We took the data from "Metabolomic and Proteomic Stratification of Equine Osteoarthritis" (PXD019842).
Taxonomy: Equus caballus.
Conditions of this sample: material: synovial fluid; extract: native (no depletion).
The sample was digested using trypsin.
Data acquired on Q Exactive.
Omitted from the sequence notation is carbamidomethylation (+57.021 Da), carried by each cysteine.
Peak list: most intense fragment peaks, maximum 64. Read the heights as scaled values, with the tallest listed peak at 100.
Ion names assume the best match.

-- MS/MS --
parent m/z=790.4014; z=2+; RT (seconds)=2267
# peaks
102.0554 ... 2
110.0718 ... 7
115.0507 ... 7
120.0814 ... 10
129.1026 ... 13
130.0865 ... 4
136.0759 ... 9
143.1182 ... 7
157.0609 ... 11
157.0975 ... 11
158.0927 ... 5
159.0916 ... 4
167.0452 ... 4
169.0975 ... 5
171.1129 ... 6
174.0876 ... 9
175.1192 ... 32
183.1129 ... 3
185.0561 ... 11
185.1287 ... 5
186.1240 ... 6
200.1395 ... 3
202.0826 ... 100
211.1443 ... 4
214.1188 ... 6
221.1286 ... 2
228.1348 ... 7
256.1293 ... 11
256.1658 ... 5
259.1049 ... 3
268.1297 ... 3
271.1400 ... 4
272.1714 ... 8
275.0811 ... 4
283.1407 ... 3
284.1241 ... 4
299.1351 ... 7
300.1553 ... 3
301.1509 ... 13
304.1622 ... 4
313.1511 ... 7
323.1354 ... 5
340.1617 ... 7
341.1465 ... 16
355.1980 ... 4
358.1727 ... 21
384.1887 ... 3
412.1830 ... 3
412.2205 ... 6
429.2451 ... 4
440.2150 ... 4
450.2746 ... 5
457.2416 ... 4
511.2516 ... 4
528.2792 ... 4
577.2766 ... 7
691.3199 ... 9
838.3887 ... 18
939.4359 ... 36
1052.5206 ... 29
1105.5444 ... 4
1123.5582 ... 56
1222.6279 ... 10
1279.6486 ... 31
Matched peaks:
102.0554	E immonium
120.0814	F immonium
129.1026	int VG-28
143.1182	int VA-28
157.0975	int VG
158.0927	y(1)-17
171.1129	int VA
174.0876	a(2)
175.1192	y(1)
185.0561	b(2)-17
185.1287	int AL
186.1240	int NV-28
202.0826	b(2)
214.1188	int NV
228.1348	int GVA
256.1658	int VGV
271.1400	int NVG
275.0811	int NC
283.1407	b(3)-18
284.1241	b(3)-17
301.1509	b(3)
304.1622	y(2)
340.1617	b(4)-18
341.1465	b(4)-17
358.1727	b(4)
429.2451	a(5)
440.2150	b(5)-17
457.2416	b(5)
511.2516	b(6)-17
528.2792	b(6)
577.2766	y(4)
691.3199	y(5)
838.3887	y(6)
939.4359	y(7)
1052.5206	y(8)
1105.5444	y(9)-18
1123.5582	y(9)
1222.6279	y(10)
1279.6486	y(11)
Peptide: SNVGVALTFNCIER (99%)
Modified residues: only the fixed ones | Elemental formula: C67H110N20O22S | Calculated monoisotopic mass: 1578.7824 Da | Bond coverage: 11 of 13 | Protein match: Cartilage intermediate layer protein (CILP, F7C2J3)